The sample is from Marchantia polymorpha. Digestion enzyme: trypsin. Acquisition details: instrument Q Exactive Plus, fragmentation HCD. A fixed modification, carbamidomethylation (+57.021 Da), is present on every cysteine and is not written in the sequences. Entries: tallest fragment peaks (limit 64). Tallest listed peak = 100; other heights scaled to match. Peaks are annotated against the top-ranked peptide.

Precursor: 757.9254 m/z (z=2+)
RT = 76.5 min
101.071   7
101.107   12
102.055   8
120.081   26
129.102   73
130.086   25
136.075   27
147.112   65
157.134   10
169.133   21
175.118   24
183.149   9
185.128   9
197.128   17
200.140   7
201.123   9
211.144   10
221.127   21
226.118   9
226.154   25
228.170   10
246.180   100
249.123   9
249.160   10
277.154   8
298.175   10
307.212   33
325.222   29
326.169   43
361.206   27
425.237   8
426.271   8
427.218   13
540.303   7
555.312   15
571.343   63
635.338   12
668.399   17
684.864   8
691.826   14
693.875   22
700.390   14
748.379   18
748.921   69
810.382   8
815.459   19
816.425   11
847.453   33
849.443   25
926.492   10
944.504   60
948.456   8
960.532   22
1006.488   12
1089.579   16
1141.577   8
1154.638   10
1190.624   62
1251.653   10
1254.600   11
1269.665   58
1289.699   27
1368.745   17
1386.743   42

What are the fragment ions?
147.112 y1 +K, 246.180 y2 +V, 361.206 y3 +D, 571.343 y5 +PI, 700.390 y6 +E, 847.453 y7 +F, 960.532 y8 +L, 1089.579 y9 +E, 1190.624 y10 +T, 1289.699 y11 +V, 1386.743 y12 +P, 693.875 y12++, 226.154 b2 +KP, 325.222 b3 +V, 426.271 b4 +T, 555.312 b5 +E, 668.399 b6 +L, 815.459 b7 +F, 944.504 b8 +E, 1154.638 b10 +PI, 1269.665 b11 +D, 635.338 b11++, 1368.745 b12 +V, 684.864 b12++, 129.102 y1-H2O, 130.086 y1-NH3, 228.170 y2-H2O, 307.212 b3-H2O, 926.492 b8-H2O, 1251.653 b11-H2O, 101.107 a1, 748.921 precursor-H2O++, 169.133 internal-PV-CO, 183.149 internal-PI-CO, 197.128 internal-PV, 201.123 internal-VT, 211.144 internal-PI, 298.175 internal-PVT, 326.169 internal-PID, 425.237 internal-PIDV, 427.218 internal-PVTE, 540.303 internal-PVTEL, 102.055 immonium E, 120.081 immonium F

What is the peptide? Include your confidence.
  KPVTELFEPIDVK - near certain, 99%

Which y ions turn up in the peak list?
y1, y2, y3, y5, y6, y7, y8, y9, y10, y11 and y12.